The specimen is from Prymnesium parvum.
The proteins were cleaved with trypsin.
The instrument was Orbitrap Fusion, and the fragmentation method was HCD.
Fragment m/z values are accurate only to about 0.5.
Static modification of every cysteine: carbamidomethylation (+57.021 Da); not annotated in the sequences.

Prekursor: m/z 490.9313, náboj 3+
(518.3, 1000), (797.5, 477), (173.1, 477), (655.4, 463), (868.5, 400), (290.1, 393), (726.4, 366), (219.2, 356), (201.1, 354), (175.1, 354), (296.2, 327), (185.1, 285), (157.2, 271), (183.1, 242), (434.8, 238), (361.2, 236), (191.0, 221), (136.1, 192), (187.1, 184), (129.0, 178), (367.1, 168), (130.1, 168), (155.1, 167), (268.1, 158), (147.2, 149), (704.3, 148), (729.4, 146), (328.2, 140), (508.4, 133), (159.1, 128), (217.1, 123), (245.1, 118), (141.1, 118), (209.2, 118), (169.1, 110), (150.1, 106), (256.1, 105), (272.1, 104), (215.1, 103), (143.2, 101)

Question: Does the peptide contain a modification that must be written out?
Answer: No, none.

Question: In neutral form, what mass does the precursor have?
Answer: First m/z − 1.00728, then × 3: 1469.772 Da.

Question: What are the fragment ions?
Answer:
- y1 +R, 175.1
- y4 +PVF, 518.3
- y5 +H, 655.4
- y5++, 328.2
- y6 +A, 726.4
- y7 +A, 797.5
- y8 +A, 868.5
- y8++, 434.8
- y9++ +F, 508.4
- b2 +EA, 201.1
- y1-H2O, 157.2
- b2-H2O, 183.1
- b3-H2O, 296.2
- b4-H2O, 367.1
- a2, 173.1

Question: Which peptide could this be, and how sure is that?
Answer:
1) EAIAAFAAAHPVFR (confident, 99%)

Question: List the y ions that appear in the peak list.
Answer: y1, y4, y5, y6, y7, y8 and y9.